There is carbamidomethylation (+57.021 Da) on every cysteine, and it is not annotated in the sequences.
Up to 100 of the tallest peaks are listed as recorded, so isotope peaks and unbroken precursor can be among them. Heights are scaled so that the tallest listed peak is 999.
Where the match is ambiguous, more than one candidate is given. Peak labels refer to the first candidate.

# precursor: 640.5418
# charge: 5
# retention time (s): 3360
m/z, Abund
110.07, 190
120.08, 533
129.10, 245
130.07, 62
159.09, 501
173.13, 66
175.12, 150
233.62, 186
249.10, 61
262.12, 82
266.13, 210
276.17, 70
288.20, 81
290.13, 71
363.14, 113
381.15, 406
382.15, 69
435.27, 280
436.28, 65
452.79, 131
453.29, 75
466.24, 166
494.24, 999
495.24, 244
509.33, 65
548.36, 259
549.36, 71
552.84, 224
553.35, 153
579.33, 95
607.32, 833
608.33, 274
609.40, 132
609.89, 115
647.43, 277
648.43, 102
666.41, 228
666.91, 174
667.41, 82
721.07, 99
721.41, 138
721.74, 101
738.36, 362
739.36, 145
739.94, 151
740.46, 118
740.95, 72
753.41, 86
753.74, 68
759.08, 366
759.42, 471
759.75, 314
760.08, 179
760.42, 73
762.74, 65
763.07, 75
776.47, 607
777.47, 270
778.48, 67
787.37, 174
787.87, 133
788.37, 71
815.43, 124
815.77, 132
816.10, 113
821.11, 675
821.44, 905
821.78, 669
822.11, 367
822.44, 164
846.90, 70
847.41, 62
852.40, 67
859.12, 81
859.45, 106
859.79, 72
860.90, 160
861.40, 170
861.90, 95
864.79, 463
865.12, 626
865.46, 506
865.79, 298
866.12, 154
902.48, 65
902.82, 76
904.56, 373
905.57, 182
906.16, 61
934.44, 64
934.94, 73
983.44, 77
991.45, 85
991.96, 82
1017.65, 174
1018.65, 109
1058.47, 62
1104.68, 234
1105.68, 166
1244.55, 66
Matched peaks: {"175.12": "y1 +R", "288.20": "y2 +L", "435.27": "y3 +F", "548.36": "y4 +L", "647.43": "y5 +V", "776.47": "y6 +E", "904.56": "y7 +K", "452.79": "y7++", "1017.65": "y8 +L", "509.33": "y8++", "1104.68": "y9 +S", "552.84": "y9++", "666.41": "y11++ +NL", "739.94": "y12++ +F", "721.07": "y17+++", "759.08": "y18+++ +N", "821.11": "y19+++ +W", "864.79": "y20+++ +M", "902.48": "y21+++ +L", "266.13": "b2 +HQ", "381.15": "b3 +D", "494.24": "b4 +I", "607.32": "b5 +L", "738.36": "b6 +M", "787.37": "b12++", "860.90": "b13++ +F", "934.44": "b14++ +F", "991.45": "b15++ +N", "249.10": "b2-NH3", "363.14": "b3-H2O", "466.24": "a4", "579.33": "a5", "262.12": "internal FN", "110.07": "imm(H)", "120.08": "imm(F)", "159.09": "imm(W)", "382.15": "b3 isotope", "436.28": "y3 isotope", "453.29": "y7++ isotope", "495.24": "b4 isotope", "549.36": "y4 isotope", "553.35": "y9++ isotope", "608.33": "b5 isotope", "648.43": "y5 isotope", "666.91": "y11++ isotope", "667.41": "y11++ 2nd isotope", "721.41": "y17+++ isotope", "721.74": "y17+++ 2nd isotope", "739.36": "b6 isotope", "759.42": "y18+++ isotope", "759.75": "y18+++ 2nd isotope", "760.08": "y18+++ 3rd isotope", "777.47": "y6 isotope", "778.48": "y6 2nd isotope", "787.87": "b12++ isotope", "788.37": "b12++ 2nd isotope", "821.44": "y19+++ isotope", "821.78": "y19+++ 2nd isotope", "822.11": "y19+++ 3rd isotope", "861.40": "b13++ isotope", "861.90": "b13++ 2nd isotope", "865.12": "y20+++ isotope", "865.46": "y20+++ 2nd isotope", "865.79": "y20+++ 3rd isotope", "902.82": "y21+++ isotope", "905.57": "y7 isotope", "934.94": "b14++ isotope", "991.96": "b15++ isotope", "1018.65": "y8 isotope", "1105.68": "y9 isotope"}
Candidates, best first:
#1 HQDILMWNYRDTFFNLSLKEVLFLR (90%)
PTMs: none; Share of listed intensity explained: 86%; Protein: N-acetyllactosaminide beta-1,3-N-acetylglucosaminyltransferase 2 (B3GNT2, Q9NY97); Protein positions: 205-229; Taxon: Homo sapiens; Order taken from the database: H1-Q2, Y9-T12

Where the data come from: Derived from Homo sapiens. Protein digestion was performed with trypsin. How were the ions fragmented? By HCD.